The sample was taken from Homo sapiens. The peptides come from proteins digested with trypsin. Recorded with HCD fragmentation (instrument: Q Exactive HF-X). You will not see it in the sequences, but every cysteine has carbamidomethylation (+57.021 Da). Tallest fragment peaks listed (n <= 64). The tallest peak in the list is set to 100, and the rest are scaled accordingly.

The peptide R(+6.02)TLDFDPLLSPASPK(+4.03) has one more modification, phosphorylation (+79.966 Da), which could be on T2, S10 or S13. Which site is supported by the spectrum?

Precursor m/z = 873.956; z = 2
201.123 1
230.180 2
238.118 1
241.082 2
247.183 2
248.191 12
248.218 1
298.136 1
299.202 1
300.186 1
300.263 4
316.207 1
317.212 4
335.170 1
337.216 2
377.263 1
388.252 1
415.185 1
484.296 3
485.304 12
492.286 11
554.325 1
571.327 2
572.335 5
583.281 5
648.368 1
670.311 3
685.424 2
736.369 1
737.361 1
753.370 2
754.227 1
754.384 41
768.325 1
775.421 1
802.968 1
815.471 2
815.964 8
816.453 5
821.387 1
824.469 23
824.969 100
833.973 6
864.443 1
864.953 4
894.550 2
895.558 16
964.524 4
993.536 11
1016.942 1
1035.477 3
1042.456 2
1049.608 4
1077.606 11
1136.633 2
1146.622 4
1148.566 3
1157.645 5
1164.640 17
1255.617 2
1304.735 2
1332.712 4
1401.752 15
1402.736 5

ion(s): y5 at 583.281, b10 at 1164.640 and b12 at 1332.712 | fits: S13 | does not fit: S10. Putting the modification on S13 matches b4 at 492.286, b6 at 754.384 and b10 at 1164.640; putting it on T2 does not. With the modification at S13, the peptide reads R(+6.02)TLDFDPLLSPAS(+79.97)PK(+4.03).

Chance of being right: 0.99
Marked peaks: parent-H3PO4 2+ at 824.969 | b6 at 754.384 | b10 at 1164.640 | y9-H3PO4 at 895.558 | b13-H3PO4 at 1401.752 | y2 at 248.191 | y5-H3PO4 at 485.304 | b4 at 492.286 | b9 at 1077.606 | y9 at 993.536 | y5 at 583.281 | y11-H3PO4 at 1157.645 | y6-H3PO4 at 572.335 | b8 at 964.524 | b10-H2O at 1146.622 | parent-H2O 2+ at 864.953 | y3-H3PO4 at 317.212 | a9 at 1049.608 | b12 at 1332.712 | y6 at 670.311 | y11 at 1255.617 | y2-H2O at 230.180 | a12 at 1304.735 | y7-H3PO4 at 685.424 | y3 at 415.185 | b6-NH3 at 737.361 | b3 at 377.263 | internal LS at 201.123 | b6-H2O at 736.369 | y4-H3PO4 at 388.252